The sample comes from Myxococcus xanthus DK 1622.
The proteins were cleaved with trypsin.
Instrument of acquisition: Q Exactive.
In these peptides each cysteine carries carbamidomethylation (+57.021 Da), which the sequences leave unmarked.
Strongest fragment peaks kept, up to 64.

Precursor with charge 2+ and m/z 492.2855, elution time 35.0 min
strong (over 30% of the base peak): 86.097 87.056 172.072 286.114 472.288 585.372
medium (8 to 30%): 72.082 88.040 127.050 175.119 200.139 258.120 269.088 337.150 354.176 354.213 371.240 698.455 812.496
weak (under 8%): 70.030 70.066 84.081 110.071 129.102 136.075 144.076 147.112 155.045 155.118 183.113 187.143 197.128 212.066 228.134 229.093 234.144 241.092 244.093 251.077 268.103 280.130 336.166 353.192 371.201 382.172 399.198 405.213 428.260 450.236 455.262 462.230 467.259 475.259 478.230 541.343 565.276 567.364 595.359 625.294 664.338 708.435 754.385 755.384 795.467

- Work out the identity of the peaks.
  175.12 y1 | 371.24 y3 | 472.29 y4 | 585.37 y5 | 698.46 y6 | 812.50 y7 | 172.07 b2 | 286.11 b3 | 399.20 b4 | 354.21 y3-NH3 | 455.26 y4-NH3 | 228.13 y4-NH3(2+) | 567.36 y5-H2O | 795.47 y7-NH3 | 155.05 b2-NH3 | 268.10 b3-H2O | 269.09 b3-NH3 | 382.17 b4-NH3 | 144.08 a2 | 258.12 a3 | 371.20 a4 | 197.13 PV internal | 229.09 NN internal | 70.07 P immonium | 72.08 V immonium | 86.10 L/I immonium | 87.06 N immonium

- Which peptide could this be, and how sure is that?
    GNNILTPVR - near certain, 99%

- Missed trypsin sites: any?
  No.

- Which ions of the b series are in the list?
  b2, b3 and b4.